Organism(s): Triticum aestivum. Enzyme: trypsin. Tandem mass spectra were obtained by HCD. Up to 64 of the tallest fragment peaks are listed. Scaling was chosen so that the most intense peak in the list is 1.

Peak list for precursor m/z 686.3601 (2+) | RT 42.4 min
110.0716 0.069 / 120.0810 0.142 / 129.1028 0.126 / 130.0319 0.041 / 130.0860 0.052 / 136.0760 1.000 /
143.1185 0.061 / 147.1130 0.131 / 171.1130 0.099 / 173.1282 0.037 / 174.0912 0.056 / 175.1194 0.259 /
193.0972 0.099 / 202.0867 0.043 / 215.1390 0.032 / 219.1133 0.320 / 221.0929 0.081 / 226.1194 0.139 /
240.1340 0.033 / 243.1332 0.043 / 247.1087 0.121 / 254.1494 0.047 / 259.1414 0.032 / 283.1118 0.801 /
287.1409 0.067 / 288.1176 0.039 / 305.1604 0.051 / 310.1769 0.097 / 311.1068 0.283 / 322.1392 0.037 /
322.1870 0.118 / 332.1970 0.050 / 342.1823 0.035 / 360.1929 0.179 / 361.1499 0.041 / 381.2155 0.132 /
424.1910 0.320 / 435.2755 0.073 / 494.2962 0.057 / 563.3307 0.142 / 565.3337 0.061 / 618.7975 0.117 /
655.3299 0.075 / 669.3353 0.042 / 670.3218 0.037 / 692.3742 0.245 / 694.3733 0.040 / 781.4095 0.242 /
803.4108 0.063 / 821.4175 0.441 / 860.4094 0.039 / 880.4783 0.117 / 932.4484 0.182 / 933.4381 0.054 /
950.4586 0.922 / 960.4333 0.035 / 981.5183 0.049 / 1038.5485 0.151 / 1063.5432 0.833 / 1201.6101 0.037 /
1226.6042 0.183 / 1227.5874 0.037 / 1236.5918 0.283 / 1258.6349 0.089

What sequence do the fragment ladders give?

The neutral mass calculated from the precursor m/z 686.3601 and charge 2+ is 1370.706 Da.

With water plus a proton (19.018) as the starting point, the y ladder from the C-terminus reads:
y1 147.1130: +128.0952 = K
y2 310.1769: +163.0639 = Y
y3 381.2155: +71.0386 = A
y4 494.2962: +113.0807 = L/I
y5 565.3337: +71.0375 = A
y6 694.3733: +129.0396 = E
y7 781.4095: +87.0362 = S
y8 880.4783: +99.0688 = V
y9 981.5183: +101.0400 = T
y10 1038.5485: +57.0302 = G
y11 1201.6101: +163.0616 = Y
y12 1258.6349: +57.0248 = G
Gap from the last y ion to MH+: 113.08 = L/I

Match = IGYGTVSEALAYK, mass (calc.) = 1370.708 Da. These steps cannot tell L from I.

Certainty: confident, 99%
Ion assignments:
- y1, 147.1130
- y2, 310.1769
- y3, 381.2155
- y4, 494.2962
- y5, 565.3337
- y6, 694.3733
- y7, 781.4095
- y8, 880.4783
- y9, 981.5183
- y10, 1038.5485
- y11, 1201.6101
- y12, 1258.6349
- b2, 171.1130
- y1-H2O, 129.1028
- y1-NH3, 130.0860
- b9-H2O, 860.4094
- a2, 143.1185
- internal-SEA, 288.1176
- internal-YGT, 322.1392
- immonium Y, 136.0760
Probably mixed in: M(ox)YLEEEQIFR (2+, m/z 687.32): y1 175.1194, b2 311.1068, y2 322.1870, b3 424.1910, y4 563.3307, y5 692.3742, y6 821.4175, y7 950.4586, y8 1063.5432, y9 1226.6042